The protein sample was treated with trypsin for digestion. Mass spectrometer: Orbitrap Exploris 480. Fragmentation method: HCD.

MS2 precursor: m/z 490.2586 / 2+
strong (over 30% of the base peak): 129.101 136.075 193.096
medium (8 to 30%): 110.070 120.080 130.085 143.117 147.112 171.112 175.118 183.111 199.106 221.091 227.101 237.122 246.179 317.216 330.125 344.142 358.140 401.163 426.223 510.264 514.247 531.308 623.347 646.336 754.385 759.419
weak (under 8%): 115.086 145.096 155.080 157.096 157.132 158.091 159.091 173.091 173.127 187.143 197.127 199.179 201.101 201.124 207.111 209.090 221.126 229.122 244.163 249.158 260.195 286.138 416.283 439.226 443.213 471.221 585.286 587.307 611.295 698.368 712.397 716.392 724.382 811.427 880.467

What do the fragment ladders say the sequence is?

Precursor record: m/z 490.2586 | charge 2+ | neutral mass 978.503 Da.

Starting from water plus a proton (19.018), the y series reads from the C-terminus:
y1 147.112: +128.094 = K
y2 246.179: +99.067 = V
y3 317.216: +71.037 = A
y4 416.283: +99.067 = V
y5 531.308: +115.025 = D
y6 646.336: +115.028 = D
y7 759.419: +113.083 = L/I
Whole peptide (MH+) minus the last y ion: 220.09 = perhaps G + Y (order unknown)

From these steps alone: <gap 220.09>LDDVAVK. L stands for leucine or isoleucine, which have the same mass.

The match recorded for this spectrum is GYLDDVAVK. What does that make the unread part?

220.09 Da is GY, whose residues add up to 220.085.
Whole peptide: calculated 978.502 Da, measured 978.503.

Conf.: very high, 99%
Matched peaks: 129.101 y1-H2O, 130.085 y1-NH3, 136.075 imm Y, 143.117 VA-CO internal, 147.112 y1, 171.112 VA internal, 193.096 a2, 221.091 b2, 246.179 y2, 286.138 DVA internal, 317.216 y3, 330.125 DDV internal, 344.142 LDD internal, 401.163 DDVA internal, 416.283 y4, 443.213 LDDV internal, 531.308 y5, 646.336 y6, 759.419 y7